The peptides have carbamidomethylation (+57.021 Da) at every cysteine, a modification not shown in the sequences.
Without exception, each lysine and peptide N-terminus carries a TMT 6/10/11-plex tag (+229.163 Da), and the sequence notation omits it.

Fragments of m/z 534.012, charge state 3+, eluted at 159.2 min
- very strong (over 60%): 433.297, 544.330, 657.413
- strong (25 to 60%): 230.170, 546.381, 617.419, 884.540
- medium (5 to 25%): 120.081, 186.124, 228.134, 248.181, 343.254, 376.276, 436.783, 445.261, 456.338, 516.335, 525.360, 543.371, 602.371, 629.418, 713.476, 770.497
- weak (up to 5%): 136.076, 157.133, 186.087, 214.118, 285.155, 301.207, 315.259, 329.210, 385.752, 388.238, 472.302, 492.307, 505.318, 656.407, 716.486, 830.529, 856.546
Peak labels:
376.276 → y1 +K
433.297 → y2 +G
546.381 → y3 +L
617.419 → y4 +A
716.486 → y5 +V
830.529 → y6 +N
301.207 → b1 +A
388.238 → b2 +S
445.261 → b3 +G
544.330 → b4 +V
657.413 → b5 +L
770.497 → b6 +I
884.540 → b7 +N
516.335 → a4
629.418 → a5
856.546 → a7
186.124 → int(NV-CO)
214.118 → int(NV)
228.134 → int(IN)
285.155 → int(NVA)
230.170 → cleaved tag
Likeliest peptide: ASGVLINVALGK [99%]
Mods: only the fixed ones
Chemical formula: C67[13C]8H132N16[15N]2O19
Monoisotopic mass: 1599.0125 Da
Share of listed intensity explained: 79%
Measured neutral mass: 1599.014 Da
Order not shown by the fragments: none

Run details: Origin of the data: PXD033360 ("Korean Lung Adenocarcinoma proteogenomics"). The sample was prepared from Homo sapiens. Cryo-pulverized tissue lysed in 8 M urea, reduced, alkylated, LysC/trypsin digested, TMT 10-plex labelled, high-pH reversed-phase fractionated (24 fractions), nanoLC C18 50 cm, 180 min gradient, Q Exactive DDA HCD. The sample: material: lung tissue; clinical group: never-smoker lung adenocarcinoma without EGFR or ALK alteration; extract: tryptic peptides, high-pH reversed-phase fraction, global proteome; fraction: 2. The protease here was trypsin. MS instrument: Q Exactive | fragmentation: HCD.